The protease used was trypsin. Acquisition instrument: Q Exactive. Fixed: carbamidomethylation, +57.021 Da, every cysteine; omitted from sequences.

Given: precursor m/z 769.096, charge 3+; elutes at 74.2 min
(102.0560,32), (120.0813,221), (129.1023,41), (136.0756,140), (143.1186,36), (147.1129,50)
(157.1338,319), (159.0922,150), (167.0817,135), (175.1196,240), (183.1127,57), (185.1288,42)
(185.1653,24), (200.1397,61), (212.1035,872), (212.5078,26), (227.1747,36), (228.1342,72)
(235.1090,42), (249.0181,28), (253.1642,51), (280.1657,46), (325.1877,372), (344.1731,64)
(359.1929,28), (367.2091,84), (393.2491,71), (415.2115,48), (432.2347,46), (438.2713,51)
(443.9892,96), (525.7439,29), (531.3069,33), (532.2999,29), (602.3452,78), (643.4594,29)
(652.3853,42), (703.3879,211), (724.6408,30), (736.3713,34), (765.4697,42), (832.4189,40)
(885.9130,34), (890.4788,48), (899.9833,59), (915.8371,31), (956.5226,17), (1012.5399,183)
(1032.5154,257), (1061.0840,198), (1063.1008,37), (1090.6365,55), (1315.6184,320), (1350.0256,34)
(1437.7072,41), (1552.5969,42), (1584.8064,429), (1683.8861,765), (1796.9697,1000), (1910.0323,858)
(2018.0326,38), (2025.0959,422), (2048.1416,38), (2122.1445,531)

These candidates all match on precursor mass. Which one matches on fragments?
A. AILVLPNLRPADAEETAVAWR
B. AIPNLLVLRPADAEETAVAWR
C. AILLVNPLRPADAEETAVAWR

Choice B (AIPNLLVLRPADAEETAVAWR).

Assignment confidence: almost certain
Fragment ions:
175.1196	y1
432.2347	y3
531.3069	y4
602.3452	y5
703.3879	y6
832.4189	y7
1032.5154	y9
1315.6184	y12
736.3713	y13²⁺
1584.8064	y14
1683.8861	y15
1796.9697	y16
1910.0323	y17
1012.5399	y18²⁺
1061.0840	y19²⁺
185.1288	b2
344.1731	y2-NH3
415.2115	y3-NH3
890.4788	y16-NH3²⁺
157.1338	a2
200.1397	int(NL-CO)
212.1035	int(PN)
227.1747	int(LL)
228.1342	int(NL)
325.1877	int(IPN)
438.2713	int(IPNL)
102.0560	E immonium
159.0922	W immonium